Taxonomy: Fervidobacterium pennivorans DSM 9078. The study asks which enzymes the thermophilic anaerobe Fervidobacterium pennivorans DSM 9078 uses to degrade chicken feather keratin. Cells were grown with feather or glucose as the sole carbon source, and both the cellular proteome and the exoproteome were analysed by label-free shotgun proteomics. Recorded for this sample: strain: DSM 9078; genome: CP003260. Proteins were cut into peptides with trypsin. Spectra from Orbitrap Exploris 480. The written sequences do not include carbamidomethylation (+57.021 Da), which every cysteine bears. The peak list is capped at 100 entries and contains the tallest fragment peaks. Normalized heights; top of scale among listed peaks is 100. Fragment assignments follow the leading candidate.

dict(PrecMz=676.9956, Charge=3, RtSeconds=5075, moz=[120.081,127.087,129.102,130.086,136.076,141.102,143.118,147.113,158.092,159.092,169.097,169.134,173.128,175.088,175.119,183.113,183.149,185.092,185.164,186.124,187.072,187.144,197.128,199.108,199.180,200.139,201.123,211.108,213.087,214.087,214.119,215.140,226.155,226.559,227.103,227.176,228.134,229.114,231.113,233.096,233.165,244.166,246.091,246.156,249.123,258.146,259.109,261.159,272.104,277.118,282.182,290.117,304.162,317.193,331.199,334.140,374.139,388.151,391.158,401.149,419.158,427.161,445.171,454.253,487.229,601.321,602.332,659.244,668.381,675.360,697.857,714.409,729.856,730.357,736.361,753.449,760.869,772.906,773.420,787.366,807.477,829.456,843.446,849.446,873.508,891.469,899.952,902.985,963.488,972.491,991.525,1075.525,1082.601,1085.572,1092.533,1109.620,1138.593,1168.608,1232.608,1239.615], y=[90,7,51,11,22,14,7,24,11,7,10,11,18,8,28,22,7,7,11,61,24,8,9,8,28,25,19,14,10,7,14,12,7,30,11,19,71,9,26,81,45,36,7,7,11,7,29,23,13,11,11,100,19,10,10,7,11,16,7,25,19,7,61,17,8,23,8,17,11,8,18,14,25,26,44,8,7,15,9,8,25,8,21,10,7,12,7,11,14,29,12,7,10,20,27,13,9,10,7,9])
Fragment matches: 175.119 [y1 +R], 246.156 [y2 +A], 317.193 [y3 +A], 454.253 [y4 +H], 601.321 [y5 +F], 714.409 [y6 +I], 843.446 [y7 +E], 972.491 [y8 +E], 1085.572 [y9 +L], 1232.608 [y10 +M[Oxidation]], 729.856 [y12++ +PE], 787.366 [y13++ +D], 228.134 [b2 +LN], 158.092 [y1-NH3], 1168.608 [y10-CH4SO], 697.857 [y12-CH4SO++], 211.108 [b2-NH3], 200.139 [a2], 374.139 [internal PEM[Oxidation]], 120.081 [immonium F], 730.357 [y12++ isotope]
Leading candidate: LNVEDPEM[Oxidation]LEEIFHAAR
Match confidence: 99%
Modifications: oxidation on M8
Protein match: Iron-only hydrogenase maturation protein HydG (Ferpe_0289, H9UA87)
Taxon: Fervidobacterium pennivorans
Measured neutral mass: 2027.965 Da